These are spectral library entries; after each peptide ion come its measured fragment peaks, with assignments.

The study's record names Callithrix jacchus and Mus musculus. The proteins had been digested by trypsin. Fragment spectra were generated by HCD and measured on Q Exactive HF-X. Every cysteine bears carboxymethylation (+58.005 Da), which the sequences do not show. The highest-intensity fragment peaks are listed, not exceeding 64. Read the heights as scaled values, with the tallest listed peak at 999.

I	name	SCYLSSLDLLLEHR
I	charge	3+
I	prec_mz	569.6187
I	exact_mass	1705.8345
m/z        rel. int.  label
--------------------------------
120.081    447
129.102    207
130.065    64
130.086    112
134.027    156
136.076    999        imm. Y
143.118    91
147.113    176
157.133    257
158.027    64
159.091    145
171.112    79
173.128    130        internal LS-CO
175.072    60         internal SS
175.119    273        y_1
176.038    73
185.128    68
186.022    98
187.144    78
188.071    90
199.180    82         internal LL-CO
201.123    166        internal LS
205.097    84
212.955    106
213.086    90
215.138    76         internal LE-CO
221.059    918        a_2
227.175    66         internal LL
229.117    98         internal LD
242.150    70
243.135    59         internal LE
249.054    410        b_2
249.159    337        internal YL-CO
258.147    79
270.144    120
277.155    135        internal YL
292.129    72
297.091    80         internal CY-CO
304.211    63
312.178    275        y_2
316.149    73         internal SLD
320.124    187
325.086    59         internal CY
342.204    65         internal LDL
389.237    120
403.181    94         internal SSLD
409.218    58
412.118    77         b_3
441.219    218        y_3
516.268    57
538.261    82
554.304    377        y_4
591.826    88         y_10++
667.290    77
667.404    248
722.803    60
778.336    82
780.473    203        y_6
795.359    119
895.496    299        y_7
908.443    58
1008.584   84         y_8
1095.608   98         y_9
1182.646   202        y_10
Probability correct: 99%

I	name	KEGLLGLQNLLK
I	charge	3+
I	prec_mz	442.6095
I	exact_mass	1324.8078
m/z        rel. int.  label
--------------------------------
101.071    162        imm. Q
102.055    42         imm. E
110.072    146
120.081    999
129.102    340        y_1-H2O
130.086    237        y_1-NH3
136.076    85
141.102    65
143.118    278        internal GL-CO
147.113    371        y_1
169.134    37
171.112    98         internal GL
175.119    81
185.164    38
187.145    38         y_3++
197.165    81
199.180    62
200.139    75         internal NL-CO
201.123    97
213.038    43
213.063    69
217.097    76
225.099    37
228.133    98         internal NL
229.118    100
235.107    105
240.134    51         b_2-H2O
243.108    94         internal QN
258.144    152        b_2
260.196    188        y_2
263.102    81
294.180    127
300.155    59         internal EGL
304.210    62
311.172    47
315.166    66         b_3
338.183    44
339.164    97
341.218    82         internal NLL
343.205    57
344.145    65
356.191    145        internal LQN
373.281    80         y_3
393.249    42         y_7++
400.253    68         a_4
410.238    57         b_4-H2O
428.249    407        b_4
485.271    38
487.324    183        y_4
508.278    47
513.342    46         a_5
541.334    54         b_5
570.362    75         a_6
580.345    94         b_6-H2O
597.371    90
598.355    662        b_6
615.382    370        y_5
621.360    140
711.437    68         b_7
728.468    70         y_6
736.385    142
768.458    41         y_7-NH3
785.489    169        y_7
786.482    76
Probability correct: 99%